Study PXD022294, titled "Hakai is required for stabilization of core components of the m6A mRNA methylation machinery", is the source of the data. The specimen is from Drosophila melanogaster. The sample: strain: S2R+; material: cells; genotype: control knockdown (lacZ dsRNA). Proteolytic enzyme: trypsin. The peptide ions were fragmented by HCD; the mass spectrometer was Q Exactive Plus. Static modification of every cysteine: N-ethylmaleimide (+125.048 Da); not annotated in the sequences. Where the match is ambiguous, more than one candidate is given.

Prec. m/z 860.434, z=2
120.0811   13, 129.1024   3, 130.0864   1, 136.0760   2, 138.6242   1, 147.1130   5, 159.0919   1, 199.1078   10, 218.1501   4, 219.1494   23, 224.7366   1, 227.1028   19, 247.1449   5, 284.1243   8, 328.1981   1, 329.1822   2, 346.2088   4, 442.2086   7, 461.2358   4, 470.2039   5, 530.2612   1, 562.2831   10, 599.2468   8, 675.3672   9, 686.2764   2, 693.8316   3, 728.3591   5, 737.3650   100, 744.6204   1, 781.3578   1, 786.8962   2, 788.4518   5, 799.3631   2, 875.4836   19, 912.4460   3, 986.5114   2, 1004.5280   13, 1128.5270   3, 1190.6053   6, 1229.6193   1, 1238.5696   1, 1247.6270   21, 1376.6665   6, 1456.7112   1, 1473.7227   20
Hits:
  FVPEGWESLLTDQAK	confident
Chemical formula: C79H118N18O25
Monoisotopic mass: 1718.8516 Da
Bonds covered: 14 of 14
Protein: Pyridoxal-dependent decarboxylase domain-containing protein 1 (Dmel\CG1486, Q9VRG8)
Species: Drosophila melanogaster
Observed mass: 1718.853 Da
Labelled peaks:
120.0811   13 <imm(F)>, 129.1024   3 <y1-H2O>, 130.0864   1 <y1-NH3>, 136.0760   2 <none>, 138.6242   1 <none>, 147.1130   5 <y1>, 159.0919   1 <imm(W)>, 199.1078   10 <internal-PE-CO>, 218.1501   4 <y2>, 219.1494   23 <a2>, 224.7366   1 <none>, 227.1028   19 <internal-PE>, 247.1449   5 <b2>, 284.1243   8 <internal-PEG>, 328.1981   1 <y3-H2O>, 329.1822   2 <y3-NH3>, 346.2088   4 <y3>, 442.2086   7 <none>, 461.2358   4 <y4>, 470.2039   5 <internal-PEGW>, 530.2612   1 <b5>, 562.2831   10 <y5>, 599.2468   8 <internal-PEGWE>, 675.3672   9 <y6>, 686.2764   2 <internal-PEGWES>, 693.8316   3 <none>, 728.3591   5 <y13-H2O 2+>, 737.3650   100 <y13 2+>, 744.6204   1 <none>, 781.3578   1 <none>, 786.8962   2 <y14 2+>, 788.4518   5 <y7>, 799.3631   2 <none>, 875.4836   19 <y8>, 912.4460   3 <none>, 986.5114   2 <y9-H2O>, 1004.5280   13 <y9>, 1128.5270   3 <none>, 1190.6053   6 <y10>, 1229.6193   1 <y11-H2O>, 1238.5696   1 <none>, 1247.6270   21 <y11>, 1376.6665   6 <y12>, 1456.7112   1 <none>, 1473.7227   20 <y13>